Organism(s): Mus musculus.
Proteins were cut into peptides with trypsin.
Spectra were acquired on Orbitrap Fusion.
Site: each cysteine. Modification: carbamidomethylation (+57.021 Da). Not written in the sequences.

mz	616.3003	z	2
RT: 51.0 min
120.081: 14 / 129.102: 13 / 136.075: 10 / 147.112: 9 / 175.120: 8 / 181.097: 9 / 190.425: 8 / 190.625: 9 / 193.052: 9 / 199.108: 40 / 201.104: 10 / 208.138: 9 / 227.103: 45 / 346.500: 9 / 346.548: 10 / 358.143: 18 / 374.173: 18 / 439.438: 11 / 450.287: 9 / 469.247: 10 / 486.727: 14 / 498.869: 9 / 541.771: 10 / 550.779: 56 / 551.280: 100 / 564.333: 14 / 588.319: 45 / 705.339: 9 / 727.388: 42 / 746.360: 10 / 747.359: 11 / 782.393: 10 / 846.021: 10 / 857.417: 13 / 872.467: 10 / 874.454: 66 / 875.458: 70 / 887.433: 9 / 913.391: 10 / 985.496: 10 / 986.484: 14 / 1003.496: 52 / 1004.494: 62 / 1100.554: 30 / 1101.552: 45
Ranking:
#1 MPEFYNRFK | 99%
Elemental formula: C58H82N14O14S
Theoretical neutral mass: 1230.5856 Da
Precursor mass error: +0.4 ppm
Share of listed intensity explained: 54%
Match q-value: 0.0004
Protein match: Argininosuccinate synthase (Ass1, P16460)
Position in protein: 147-155
Organism: Mus musculus
Neutral mass: 1230.586 Da
Order not fixed by the main ion series: R7-F8
What each peak is:
- 120.081: imm F
- 129.102: y1-H2O
- 136.075: imm Y
- 147.112: y1
- 201.104: a2
- 358.143: b3
- 374.173: int. PEF
- 450.287: y3
- 541.771: y8-H2O++
- 550.779: y8++
- 564.333: y4
- 727.388: y5
- 857.417: y6-NH3
- 874.454: y6
- 875.458: y6 M+1
- 985.496: y7-H2O
- 986.484: y7-NH3
- 1003.496: y7
- 1004.494: y7 M+1
- 1100.554: y8